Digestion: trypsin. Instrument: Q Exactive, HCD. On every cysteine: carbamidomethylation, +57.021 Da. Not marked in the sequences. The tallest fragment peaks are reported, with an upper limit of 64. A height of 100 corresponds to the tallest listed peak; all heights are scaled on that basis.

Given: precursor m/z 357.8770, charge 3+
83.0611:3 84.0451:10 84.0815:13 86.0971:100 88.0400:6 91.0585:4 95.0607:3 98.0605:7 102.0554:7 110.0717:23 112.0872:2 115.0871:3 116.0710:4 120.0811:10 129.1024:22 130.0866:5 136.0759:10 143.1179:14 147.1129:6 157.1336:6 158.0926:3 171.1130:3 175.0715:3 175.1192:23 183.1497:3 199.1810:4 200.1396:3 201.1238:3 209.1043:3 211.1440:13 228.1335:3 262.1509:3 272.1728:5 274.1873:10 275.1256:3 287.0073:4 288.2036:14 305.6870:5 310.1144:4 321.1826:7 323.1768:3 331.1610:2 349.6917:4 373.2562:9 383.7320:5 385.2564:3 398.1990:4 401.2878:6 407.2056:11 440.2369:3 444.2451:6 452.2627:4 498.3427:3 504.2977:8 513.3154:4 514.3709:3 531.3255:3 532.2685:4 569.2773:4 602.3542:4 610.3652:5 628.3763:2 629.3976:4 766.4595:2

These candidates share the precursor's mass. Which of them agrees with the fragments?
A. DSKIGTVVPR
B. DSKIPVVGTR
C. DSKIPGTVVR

DSKIPGTVVR, listed as C. Counting the matched b and y ions gives 5 for A, 5 for B and 7 for C.

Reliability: 99%
Peaks accounted for: 175.1192 is y1, 274.1873 is y2, 373.2562 is y3, 531.3255 is y5, 628.3763 is y6, 331.1610 is b3, 444.2451 is b4, 158.0926 is y1-NH3, 513.3154 is y5-H2O, 610.3652 is y6-H2O, 305.6870 is y6-H2O^2, 262.1509 is b5-H2O^2, 88.0400 is a1, 175.0715 is a2, 84.0815 is Imm-K-NH3, 86.0971 is Imm-L/I, 112.0872 is Imm-R-NH3